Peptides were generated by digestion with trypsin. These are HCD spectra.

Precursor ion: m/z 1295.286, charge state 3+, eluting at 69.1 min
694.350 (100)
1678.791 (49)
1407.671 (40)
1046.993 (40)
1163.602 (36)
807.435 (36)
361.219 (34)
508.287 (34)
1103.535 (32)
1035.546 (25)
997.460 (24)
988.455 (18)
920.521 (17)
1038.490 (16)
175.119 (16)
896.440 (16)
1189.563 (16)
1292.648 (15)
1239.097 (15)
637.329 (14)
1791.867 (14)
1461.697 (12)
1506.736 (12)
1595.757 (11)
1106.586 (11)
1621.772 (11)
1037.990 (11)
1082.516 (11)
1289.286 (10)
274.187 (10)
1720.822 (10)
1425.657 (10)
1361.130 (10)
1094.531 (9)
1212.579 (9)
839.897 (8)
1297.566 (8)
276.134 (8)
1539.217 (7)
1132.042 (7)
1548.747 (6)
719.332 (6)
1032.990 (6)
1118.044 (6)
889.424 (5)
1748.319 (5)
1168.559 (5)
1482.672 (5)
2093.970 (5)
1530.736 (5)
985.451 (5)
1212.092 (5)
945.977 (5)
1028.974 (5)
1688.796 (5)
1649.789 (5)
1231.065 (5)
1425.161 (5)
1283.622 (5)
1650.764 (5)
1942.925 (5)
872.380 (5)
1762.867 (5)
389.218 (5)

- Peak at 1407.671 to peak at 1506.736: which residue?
  A difference of 99.065 is observed; it matches valine (V), residue mass 99.068.

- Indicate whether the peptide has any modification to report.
  No, nothing to report.

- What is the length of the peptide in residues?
  The peptide has 37 residues.

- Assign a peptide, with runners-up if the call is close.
  1) AFGINTDSLYHELSTAGSEVIGDVDEGADLLGEFSVR	high

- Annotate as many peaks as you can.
  y1 (175.119), y2 (274.187), b3 (276.134), y3 (361.219), b4 (389.218), y4 (508.287), y5 (637.329), y6 (694.350), b7 (719.332), y7 (807.435), y16^2+ (839.897), b17^2+ (889.424), y17^2+ (896.440), y8 (920.521), y18^2+ (945.977), b19-H2O^2+ (988.455), b19^2+ (997.460), y9 (1035.546), b20-H2O^2+ (1037.990), b20-NH3^2+ (1038.490), b20^2+ (1046.993), b10 (1082.516), b21-H2O^2+ (1094.531), b21^2+ (1103.535), y10 (1106.586), y22^2+ (1118.044), b22^2+ (1132.042), y11 (1163.602), y23^2+ (1168.559), b23^2+ (1189.563), y24^2+ (1212.092), b24^2+ (1239.097), precursor-H2O^3+ (1289.286), y12 (1292.648), b26^2+ (1361.130), y13 (1407.671), b28^2+ (1425.161), b28^2+ isotope (1425.657), b13 (1461.697), b29^2+ (1482.672), y14 (1506.736), b14-H2O (1530.736), b30^2+ (1539.217), b14 (1548.747), b31^2+ (1595.757), y15 (1621.772), b15 (1649.789), y16 (1678.791), b33^2+ (1688.796), b16 (1720.822), y33^2+ (1748.319), y17 (1791.867)

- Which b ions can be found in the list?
  b3, b4, b7, b10, b13, b14, b15, b16, b17, b19, b20, b21, b22, b23, b24, b26, b28, b29, b30, b31 and b33.

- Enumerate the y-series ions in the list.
  y1, y2, y3, y4, y5, y6, y7, y8, y9, y10, y11, y12, y13, y14, y15, y16, y17, y18, y22, y23, y24 and y33.

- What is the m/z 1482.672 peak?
  Identity of m/z 1482.672: b29^2+ - the first 29 residues (AFGINTDSLYHELSTAGSEVIGDVDEGAD), charge 2+.

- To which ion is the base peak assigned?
  The peak at m/z 694.350 is the ion y6, which here means the last 6 residues (GEFSVR), charge 1+.